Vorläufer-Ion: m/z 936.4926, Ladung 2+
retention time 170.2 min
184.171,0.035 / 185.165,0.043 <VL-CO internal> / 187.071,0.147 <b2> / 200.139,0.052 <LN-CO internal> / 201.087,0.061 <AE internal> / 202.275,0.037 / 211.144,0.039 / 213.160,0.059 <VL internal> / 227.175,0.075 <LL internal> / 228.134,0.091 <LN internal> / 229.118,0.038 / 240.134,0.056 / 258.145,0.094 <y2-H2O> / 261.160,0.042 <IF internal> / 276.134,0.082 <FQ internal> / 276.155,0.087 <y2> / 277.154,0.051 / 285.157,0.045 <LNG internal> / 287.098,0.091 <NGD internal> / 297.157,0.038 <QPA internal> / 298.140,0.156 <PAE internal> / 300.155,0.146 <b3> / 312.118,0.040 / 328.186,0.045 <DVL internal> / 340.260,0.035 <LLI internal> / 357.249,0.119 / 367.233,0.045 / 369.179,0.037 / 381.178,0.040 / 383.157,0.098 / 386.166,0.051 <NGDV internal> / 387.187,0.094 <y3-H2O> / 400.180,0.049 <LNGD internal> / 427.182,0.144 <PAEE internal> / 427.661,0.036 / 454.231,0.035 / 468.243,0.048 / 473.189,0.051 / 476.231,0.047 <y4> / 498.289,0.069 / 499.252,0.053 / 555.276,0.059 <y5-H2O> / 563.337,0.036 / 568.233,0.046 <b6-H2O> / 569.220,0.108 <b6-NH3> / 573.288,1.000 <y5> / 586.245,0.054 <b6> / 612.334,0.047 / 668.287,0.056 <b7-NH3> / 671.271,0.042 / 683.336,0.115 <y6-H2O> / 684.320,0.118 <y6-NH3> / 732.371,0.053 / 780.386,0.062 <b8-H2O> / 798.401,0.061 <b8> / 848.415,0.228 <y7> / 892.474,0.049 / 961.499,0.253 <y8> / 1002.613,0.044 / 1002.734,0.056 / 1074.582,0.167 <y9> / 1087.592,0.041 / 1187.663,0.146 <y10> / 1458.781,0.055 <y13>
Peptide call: DALNGDVLLIFQPAEEK, very strong
Elemental formula: C84H134N20O28
Precursor mass error: +1.6 ppm
Intensity explained: 77%
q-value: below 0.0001
Source protein: Peptidase, M20/M25/M40 family (CT1052, Q8KDJ8)
Position in protein: 137-153
Protein's organism: Chlorobaculum tepidum
Neutral mass: 1870.971 Da
Residues the ladder does not order: D1-A2, G5-D6, F11-Q12, A14-E15, E16-K17

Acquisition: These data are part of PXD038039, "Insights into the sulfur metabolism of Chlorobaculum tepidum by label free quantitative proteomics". Sample: Chlorobaculum tepidum TLS. Conditions of this sample: material: whole cell lysate; time: 20 hours post incubation. Proteolytic enzyme: trypsin. Fragmentation mode: HCD.